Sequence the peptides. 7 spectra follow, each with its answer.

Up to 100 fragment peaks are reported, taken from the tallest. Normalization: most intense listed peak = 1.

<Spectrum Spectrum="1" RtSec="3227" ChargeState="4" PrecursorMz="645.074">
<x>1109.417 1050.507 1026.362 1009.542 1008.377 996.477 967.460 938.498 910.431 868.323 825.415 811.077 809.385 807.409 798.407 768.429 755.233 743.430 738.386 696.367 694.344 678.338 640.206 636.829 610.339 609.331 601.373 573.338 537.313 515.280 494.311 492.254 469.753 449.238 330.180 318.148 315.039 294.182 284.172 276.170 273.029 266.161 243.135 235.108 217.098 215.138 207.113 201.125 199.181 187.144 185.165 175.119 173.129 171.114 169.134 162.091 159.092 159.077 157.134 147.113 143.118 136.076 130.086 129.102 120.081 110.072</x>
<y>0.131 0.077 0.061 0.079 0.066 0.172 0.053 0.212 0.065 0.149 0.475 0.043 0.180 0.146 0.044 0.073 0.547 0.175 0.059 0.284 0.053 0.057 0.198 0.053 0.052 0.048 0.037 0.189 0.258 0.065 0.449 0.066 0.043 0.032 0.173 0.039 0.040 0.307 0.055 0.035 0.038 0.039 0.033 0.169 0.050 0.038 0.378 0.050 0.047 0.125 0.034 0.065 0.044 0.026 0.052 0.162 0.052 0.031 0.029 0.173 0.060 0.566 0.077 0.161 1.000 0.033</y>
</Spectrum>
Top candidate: FSLLSQHDISFYEALESDPLHK at M+1
Confidence: 90%
Modifications: none
Cleavages seen: 9 of 21
Peak identities:
y1: 147.113
y2: 284.172
y4: 494.311
y5: 609.331
y6: 696.367
y7: 825.415
y8: 938.498
y8++: 469.753
y9: 1009.542
b2: 235.108
y1-H2O: 129.102
y1-NH3: 130.086
y2-H2O: 266.161
y7-H2O: 807.409
b2-H2O: 217.098
b3-H2O: 330.180
b8-H2O: 910.431
a2: 207.113
int SL-CO: 173.129
int SL: 201.125
int LE-CO: 215.138
int LE: 243.135
immonium H: 110.072
immonium F: 120.081
immonium Y: 136.076
y5 isotope: 610.339

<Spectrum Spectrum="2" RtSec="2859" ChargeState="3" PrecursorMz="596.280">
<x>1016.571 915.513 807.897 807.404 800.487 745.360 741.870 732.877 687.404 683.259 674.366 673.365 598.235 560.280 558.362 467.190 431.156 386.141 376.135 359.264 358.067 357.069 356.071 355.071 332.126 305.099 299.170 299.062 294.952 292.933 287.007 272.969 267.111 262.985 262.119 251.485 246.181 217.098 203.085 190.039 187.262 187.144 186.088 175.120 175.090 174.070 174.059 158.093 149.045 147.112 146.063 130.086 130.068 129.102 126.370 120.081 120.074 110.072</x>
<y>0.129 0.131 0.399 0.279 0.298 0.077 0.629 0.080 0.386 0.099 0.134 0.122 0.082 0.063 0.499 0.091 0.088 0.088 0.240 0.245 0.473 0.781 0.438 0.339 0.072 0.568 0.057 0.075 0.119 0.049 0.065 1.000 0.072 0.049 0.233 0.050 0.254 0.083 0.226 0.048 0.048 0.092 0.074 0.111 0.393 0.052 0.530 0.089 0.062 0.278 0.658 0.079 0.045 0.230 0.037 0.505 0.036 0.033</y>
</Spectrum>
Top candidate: [+42.0106]-MMAEEHTDLEAQIVK
Confidence: 99%
Modifications: acetylation on the N-terminus
Cleavages seen: 11 of 14
Peak identities:
y1: 147.112
y2: 246.181
y3: 359.264
y5: 558.362
y6: 687.404
y7: 800.487
y8: 915.513
y9: 1016.571
y13++: 741.870
y14++: 807.404
b1: 174.059
b2: 305.099
b3: 376.135
b6++: 386.141
y1-H2O: 129.102
y1-NH3: 130.086
y13-H2O++: 732.877
a1: 146.063
int MA-CO: 175.090
int MA: 203.085
int EH: 267.111
int MAE: 332.126
int AEEH: 467.190
immonium H: 110.072

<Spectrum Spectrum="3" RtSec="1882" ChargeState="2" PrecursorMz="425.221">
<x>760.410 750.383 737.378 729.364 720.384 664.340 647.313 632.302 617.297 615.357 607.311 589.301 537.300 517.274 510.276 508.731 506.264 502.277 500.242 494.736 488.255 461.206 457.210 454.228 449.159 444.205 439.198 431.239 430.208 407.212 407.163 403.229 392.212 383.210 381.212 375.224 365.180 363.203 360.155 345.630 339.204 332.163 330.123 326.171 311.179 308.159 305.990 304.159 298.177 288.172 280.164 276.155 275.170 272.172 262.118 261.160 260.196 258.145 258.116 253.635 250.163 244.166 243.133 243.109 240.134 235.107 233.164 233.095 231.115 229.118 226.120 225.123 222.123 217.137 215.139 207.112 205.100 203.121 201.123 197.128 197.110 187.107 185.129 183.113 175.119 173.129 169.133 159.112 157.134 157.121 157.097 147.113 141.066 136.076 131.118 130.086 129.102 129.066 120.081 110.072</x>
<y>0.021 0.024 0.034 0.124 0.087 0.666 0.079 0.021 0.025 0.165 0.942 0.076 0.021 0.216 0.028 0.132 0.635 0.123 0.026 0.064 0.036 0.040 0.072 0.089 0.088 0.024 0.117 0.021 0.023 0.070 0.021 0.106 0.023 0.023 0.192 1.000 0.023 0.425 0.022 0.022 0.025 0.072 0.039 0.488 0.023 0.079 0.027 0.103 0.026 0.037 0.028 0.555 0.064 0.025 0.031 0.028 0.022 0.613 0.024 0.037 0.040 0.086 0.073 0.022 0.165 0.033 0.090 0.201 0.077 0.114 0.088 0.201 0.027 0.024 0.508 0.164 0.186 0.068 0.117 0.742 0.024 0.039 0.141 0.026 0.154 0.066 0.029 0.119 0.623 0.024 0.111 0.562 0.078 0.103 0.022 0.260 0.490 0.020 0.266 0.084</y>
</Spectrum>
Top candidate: ELTMVEK
Confidence: 99%
Modifications: none
Cleavages seen: 5 of 6
Peak identities:
y1: 147.113
y2: 276.155
y3: 375.224
y4: 506.264
y4++: 253.635
y5: 607.311
y5++: 304.159
b2: 243.133
y1-H2O: 129.102
y1-NH3: 130.086
y2-H2O: 258.145
y4-H2O: 488.255
y5-H2O: 589.301
b2-H2O: 225.123
b3-H2O: 326.171
b4-H2O: 457.210
a2: 215.139
int VE-CO: 201.123
int MV-CO: 203.121
int TM-CO: 205.100
int VE: 229.118
int MV: 231.115
int TM: 233.095
int TMV: 332.163
int TMVE: 461.206

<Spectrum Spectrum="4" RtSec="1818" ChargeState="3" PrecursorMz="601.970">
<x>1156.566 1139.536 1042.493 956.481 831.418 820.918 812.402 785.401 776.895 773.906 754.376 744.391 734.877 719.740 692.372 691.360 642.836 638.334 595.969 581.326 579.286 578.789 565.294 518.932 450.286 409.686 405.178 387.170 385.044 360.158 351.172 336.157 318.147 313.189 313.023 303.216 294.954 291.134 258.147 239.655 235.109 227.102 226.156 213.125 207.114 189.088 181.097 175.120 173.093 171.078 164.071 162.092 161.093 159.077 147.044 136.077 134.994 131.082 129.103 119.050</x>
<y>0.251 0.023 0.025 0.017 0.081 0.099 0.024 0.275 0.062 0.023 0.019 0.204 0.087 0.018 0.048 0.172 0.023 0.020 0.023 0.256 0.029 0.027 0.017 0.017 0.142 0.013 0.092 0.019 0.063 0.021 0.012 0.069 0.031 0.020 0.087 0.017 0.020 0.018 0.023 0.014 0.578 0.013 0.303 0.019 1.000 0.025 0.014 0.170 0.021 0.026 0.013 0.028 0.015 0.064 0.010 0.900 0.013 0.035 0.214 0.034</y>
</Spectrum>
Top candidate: YATSPKPNNSYMFKR
Confidence: 99%
Modifications: none
Cleavages seen: 12 of 14
Peak identities:
y1: 175.120
y2: 303.216
y3: 450.286
y4: 581.326
y5: 744.391
y6: 831.418
y9: 1156.566
y9++: 578.789
y10++: 642.836
y11++: 691.360
y12++: 734.877
y13++: 785.401
y14++: 820.918
b2: 235.109
b3: 336.157
y9-NH3: 1139.536
y14-NH3++: 812.402
b3-H2O: 318.147
b4-H2O: 405.178
b10-H2O: 1042.493
a2: 207.114
precursor-H2O+++: 595.969
int TS-CO: 161.093
int TS-H2O: 171.078
int AT: 173.093
int TS: 189.088
int PK: 226.156
int SPK: 313.189
int PKPNNS: 638.334
immonium Y: 136.077
y9++ isotope: 579.286

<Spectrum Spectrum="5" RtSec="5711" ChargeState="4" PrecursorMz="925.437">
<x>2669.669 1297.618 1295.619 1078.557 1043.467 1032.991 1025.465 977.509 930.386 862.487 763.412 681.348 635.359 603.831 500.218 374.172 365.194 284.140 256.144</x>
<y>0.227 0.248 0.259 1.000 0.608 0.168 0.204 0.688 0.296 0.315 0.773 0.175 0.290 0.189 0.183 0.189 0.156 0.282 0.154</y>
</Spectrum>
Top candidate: QVHC[+57.0215]EEFIPEFEKQYPEFPWTDVQAEIFR
Confidence: 90%
Modifications: carbamidomethylation on C4
Cleavages seen: 9 of 28
Peak identities:
y5: 635.359
y6: 763.412
y7: 862.487
y8: 977.509
y9: 1078.557
y11++: 681.348
b3: 365.194
b7: 930.386
b8: 1043.467
b8-H2O: 1025.465
int PW-CO: 256.144
int PW: 284.140
int PEF: 374.172
int PWTD: 500.218

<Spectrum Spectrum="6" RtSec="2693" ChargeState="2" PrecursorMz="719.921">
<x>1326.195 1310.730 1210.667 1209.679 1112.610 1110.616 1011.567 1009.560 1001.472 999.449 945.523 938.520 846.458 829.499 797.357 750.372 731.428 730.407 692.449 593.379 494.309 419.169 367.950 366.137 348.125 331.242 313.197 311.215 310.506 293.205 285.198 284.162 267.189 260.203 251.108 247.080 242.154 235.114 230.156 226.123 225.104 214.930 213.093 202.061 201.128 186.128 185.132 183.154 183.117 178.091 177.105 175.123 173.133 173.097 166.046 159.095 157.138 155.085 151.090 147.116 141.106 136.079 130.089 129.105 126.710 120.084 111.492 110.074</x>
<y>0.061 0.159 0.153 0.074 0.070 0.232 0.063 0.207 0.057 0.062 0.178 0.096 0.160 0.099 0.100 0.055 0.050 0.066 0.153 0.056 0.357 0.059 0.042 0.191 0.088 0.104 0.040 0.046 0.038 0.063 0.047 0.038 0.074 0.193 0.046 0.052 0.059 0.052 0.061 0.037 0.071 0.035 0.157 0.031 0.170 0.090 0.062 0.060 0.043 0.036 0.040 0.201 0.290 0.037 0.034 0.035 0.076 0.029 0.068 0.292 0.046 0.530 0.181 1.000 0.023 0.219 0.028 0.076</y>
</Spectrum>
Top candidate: KTVTAM[+15.9949]AVVYVLK
Confidence: 90%
Modifications: oxidation on M6
Cleavages seen: 5 of 12
Peak identities:
y8: 938.520
y9: 1009.560
y10: 1110.616
y11: 1209.679
y12: 1310.730

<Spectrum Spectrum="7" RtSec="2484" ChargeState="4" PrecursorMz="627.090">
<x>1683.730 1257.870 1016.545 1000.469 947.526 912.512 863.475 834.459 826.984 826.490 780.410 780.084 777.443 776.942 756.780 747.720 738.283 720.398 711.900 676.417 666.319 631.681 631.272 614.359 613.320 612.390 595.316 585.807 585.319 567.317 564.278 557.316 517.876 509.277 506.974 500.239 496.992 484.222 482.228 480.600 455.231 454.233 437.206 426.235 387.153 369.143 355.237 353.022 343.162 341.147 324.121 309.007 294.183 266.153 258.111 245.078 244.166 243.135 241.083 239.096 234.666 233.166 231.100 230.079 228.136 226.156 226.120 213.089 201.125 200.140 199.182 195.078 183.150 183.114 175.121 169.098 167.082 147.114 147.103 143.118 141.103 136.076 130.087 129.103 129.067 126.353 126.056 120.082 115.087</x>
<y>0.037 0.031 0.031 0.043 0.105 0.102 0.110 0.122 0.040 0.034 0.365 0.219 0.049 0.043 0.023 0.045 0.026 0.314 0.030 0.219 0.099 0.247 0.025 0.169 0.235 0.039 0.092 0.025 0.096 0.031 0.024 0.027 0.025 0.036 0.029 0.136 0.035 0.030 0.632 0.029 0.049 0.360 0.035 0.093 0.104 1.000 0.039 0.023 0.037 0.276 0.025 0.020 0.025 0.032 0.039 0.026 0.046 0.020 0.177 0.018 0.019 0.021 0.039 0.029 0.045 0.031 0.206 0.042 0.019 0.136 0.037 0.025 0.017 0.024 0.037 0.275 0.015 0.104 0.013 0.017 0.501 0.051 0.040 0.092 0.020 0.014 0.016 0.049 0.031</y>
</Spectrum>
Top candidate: EEQLIPQDIPDGHRAPPPLVQR
Confidence: 90%
Modifications: none
Cleavages seen: 9 of 21
Peak identities:
y1: 175.121
y5: 612.390
y11++: 614.359
y13++: 720.398
y13+++: 480.600
y14++: 776.942
y15++: 834.459
y17+++: 631.681
b3: 387.153
b4: 500.239
b5: 613.320
y13-NH3++: 711.900
b2-H2O: 241.083
b3-H2O: 369.143
b4-H2O: 482.228
b5-H2O: 595.316
a2: 231.100
int AP-CO: 141.103
int AP: 169.098
int VQ-CO: 200.140
int PD: 213.089
int PQ: 226.120
int VQ: 228.136
int EQ: 258.111
int APP: 266.153
int PQD: 341.147
int QLI: 355.237
int IPQD: 454.233
y14++ isotope: 777.443

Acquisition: The sample analysed here came from Homo sapiens. Protein digestion was performed with trypsin. The technique used to fragment the peptides was HCD.